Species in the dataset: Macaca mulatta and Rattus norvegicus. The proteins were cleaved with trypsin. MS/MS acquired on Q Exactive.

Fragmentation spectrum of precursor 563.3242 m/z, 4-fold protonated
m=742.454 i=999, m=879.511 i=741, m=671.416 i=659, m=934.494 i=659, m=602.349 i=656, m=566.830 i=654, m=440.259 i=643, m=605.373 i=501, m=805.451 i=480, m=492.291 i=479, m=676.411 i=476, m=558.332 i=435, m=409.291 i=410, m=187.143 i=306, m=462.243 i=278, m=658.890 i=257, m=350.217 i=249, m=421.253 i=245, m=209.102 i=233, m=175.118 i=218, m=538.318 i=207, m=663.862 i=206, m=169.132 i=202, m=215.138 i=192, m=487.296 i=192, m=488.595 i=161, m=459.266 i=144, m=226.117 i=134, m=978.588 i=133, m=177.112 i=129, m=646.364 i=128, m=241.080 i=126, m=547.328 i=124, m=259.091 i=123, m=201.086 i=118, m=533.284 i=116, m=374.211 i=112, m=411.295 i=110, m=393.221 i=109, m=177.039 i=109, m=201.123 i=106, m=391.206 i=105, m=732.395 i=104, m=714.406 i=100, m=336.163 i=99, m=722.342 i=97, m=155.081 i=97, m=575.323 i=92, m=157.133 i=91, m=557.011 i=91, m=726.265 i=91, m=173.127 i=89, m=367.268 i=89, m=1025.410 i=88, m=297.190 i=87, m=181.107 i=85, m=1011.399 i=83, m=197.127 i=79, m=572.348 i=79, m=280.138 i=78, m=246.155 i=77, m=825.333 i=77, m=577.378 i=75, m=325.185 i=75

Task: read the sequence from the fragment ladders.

The precursor, m/z 563.3242 with charge state 4+, has neutral mass 2249.268 Da.

With water plus a proton (19.018) as the starting point, the y ladder from the C-terminus reads:
y1 175.118: +156.100 = R
y2 246.155: +71.037 = A
y3 374.211: +128.056 = Q
y4 487.296: +113.085 = L/I
y5 558.332: +71.036 = A
y6 671.416: +113.084 = L/I
y7 742.454: +71.038 = A
y8 879.511: +137.057 = H
y9 978.588: +99.077 = V
Gap from the last y ion to MH+: 1271.69 = a stretch of undetermined residues

Beginning at a proton (1.007), read the b ions from the N-terminus:
b 350.217: +349.210 = a stretch of undetermined residues
b 421.253: +71.036 = A
b 492.291: +71.038 = A
b 605.373: +113.082 = L/I
b 676.411: +71.038 = A
b 805.451: +129.040 = E
b 934.494: +129.043 = E

Given the precursor mass, the b ion at 934.494 and the y ion at 978.588 break bonds that are 338.20 apart: a stretch of undetermined residues

The steps fix [349.210 Da]AALAEE[338.20 Da]VHALALQAR, where a mass stands for residues that they leave open. L stands for leucine or isoleucine, which have the same mass.

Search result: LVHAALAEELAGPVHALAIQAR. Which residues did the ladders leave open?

349.210 Da is LVH, whose residues add up to 349.211.
338.20 Da is LAGP, whose residues add up to 338.195.
Calculated mass 2249.264 Da; observed 2249.268 Da.

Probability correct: 99%
Peaks accounted for:
  175.118 y1 +R
  246.155 y2 +A
  374.211 y3 +Q
  487.296 y4 +I
  558.332 y5 +A
  671.416 y6 +L
  742.454 y7 +A
  879.511 y8 +H
  440.259 y8^2
  978.588 y9 +V
  538.318 y10^2 +P
  566.830 y11^2 +G
  602.349 y12^2 +A
  658.890 y13^2 +L
  350.217 b3 +LVH
  421.253 b4 +A
  492.291 b5 +A
  605.373 b6 +L
  676.411 b7 +A
  805.451 b8 +E
  934.494 b9 +E
  714.406 y14-H2O^2
  577.378 a6
  155.081 GP internal
  169.132 PV-CO internal
  181.107 HA-CO internal
  197.127 PV internal
  201.086 AE internal
  209.102 HA internal
  226.117 AGP internal
  241.080 EE-H2O internal
  259.091 EE internal
  280.138 HAA internal
  325.185 AGPV internal
  391.206 GPVH internal
  393.221 HAAL internal